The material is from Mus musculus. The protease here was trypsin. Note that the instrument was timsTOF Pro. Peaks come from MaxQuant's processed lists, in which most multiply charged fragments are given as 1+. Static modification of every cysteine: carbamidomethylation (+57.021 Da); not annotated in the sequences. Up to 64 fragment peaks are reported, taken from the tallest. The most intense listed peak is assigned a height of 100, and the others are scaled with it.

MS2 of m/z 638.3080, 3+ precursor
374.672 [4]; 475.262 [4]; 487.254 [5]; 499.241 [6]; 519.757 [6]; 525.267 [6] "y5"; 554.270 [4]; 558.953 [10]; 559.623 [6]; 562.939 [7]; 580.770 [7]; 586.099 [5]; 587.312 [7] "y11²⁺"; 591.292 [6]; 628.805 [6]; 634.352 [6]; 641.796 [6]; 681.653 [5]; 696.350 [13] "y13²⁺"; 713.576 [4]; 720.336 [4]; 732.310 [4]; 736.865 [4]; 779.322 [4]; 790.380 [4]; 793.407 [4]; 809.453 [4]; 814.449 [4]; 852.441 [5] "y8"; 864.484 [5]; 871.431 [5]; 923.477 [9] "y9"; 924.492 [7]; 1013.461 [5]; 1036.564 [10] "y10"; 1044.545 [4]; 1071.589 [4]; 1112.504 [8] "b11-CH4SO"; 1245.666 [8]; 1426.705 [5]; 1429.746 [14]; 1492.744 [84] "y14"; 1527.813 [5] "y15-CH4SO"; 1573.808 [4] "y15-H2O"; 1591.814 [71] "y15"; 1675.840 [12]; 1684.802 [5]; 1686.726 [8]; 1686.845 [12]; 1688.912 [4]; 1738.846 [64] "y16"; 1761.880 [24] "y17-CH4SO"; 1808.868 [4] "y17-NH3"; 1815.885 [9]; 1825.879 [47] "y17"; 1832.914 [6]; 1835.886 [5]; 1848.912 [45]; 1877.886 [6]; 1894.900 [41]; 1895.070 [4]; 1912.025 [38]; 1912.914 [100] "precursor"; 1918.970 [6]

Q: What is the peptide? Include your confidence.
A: SSM(ox)VTM(ox)AHLADVLSFSGK (confidence 0.99)